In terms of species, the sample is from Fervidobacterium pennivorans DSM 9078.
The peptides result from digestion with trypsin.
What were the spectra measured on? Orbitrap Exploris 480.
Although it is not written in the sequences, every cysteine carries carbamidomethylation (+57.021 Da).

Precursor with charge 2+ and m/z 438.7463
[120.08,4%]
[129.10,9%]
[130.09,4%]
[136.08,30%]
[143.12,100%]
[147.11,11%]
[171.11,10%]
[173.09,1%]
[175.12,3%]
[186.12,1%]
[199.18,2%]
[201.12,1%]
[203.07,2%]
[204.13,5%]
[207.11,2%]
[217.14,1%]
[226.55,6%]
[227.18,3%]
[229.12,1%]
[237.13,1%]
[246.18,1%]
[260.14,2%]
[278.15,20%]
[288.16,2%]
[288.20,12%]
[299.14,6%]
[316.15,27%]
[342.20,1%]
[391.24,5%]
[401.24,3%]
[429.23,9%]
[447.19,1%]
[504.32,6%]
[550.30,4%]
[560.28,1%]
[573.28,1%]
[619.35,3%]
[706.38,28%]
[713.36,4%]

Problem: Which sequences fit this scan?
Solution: GISDLIMK 99%

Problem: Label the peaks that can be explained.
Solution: 129.10: y1-H2O; 130.09: y1-NH3; 143.12: a2; 147.11: y1; 171.11: b2; 199.18: int. LI-CO; 201.12: int. IS; 203.07: int. SD; 227.18: int. LI; 229.12: int. DL; 260.14: y2-H2O; 278.15: y2; 316.15: int. ISD; 342.20: int. DLI; 391.24: y3; 429.23: int. ISDL; 504.32: y4; 619.35: y5; 706.38: y6

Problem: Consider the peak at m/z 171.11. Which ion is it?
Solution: The ion b2 accounts for m/z 171.11: the first 2 residues (GI), charge 1+.

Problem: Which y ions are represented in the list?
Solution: y1, y2, y3, y4, y5 and y6.

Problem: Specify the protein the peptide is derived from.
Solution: Cell division protein FtsZ (ftsZ, H9UAH5), residues 205 to 212.